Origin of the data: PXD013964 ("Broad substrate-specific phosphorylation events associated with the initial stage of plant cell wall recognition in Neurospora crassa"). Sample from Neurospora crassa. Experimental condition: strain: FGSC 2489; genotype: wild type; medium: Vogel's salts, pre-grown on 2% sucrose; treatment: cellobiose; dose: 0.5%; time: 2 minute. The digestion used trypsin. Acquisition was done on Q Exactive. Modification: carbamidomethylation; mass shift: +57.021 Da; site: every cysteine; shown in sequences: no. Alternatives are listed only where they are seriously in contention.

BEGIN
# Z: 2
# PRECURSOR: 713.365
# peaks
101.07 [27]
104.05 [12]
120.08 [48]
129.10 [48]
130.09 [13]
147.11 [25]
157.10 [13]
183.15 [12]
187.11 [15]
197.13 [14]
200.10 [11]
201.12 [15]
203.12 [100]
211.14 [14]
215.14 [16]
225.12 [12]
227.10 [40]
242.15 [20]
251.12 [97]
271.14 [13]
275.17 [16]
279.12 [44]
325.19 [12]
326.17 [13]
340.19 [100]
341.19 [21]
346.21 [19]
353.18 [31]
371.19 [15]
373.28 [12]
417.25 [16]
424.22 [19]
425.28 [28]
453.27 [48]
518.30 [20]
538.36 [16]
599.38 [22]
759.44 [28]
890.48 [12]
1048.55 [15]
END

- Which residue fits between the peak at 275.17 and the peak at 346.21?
  Peak-to-peak difference 71.04; matches alanine (A), residue mass 71.04.

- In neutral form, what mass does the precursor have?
  1424.715 Da, from (m/z − 1.00728) × 2.

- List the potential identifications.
  FMVGTMGAITAAGAK [0.99]

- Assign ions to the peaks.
  147.11 = y1, 275.17 = y3, 346.21 = y4, 417.25 = y5, 518.30 = y6, 759.44 = y9, 890.48 = y10, 1048.55 = y12, 279.12 = b2, 129.10 = y1-18, 130.09 = y1-17, 201.12 = y2-17, 251.12 = a2, 200.10 = int AAG, 242.15 = int GAI, 271.14 = int AAGA, 104.05 = immonium M, 120.08 = immonium F

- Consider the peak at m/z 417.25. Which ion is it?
  m/z 417.25 is y5: the last 5 residues (AAGAK), charge 1+.

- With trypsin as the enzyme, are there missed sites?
  Count: 0.

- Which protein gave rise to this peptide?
  Cytochrome b-c1 complex subunit Rieske, mitochondrial (fes-1, P07056), residues 73 to 87.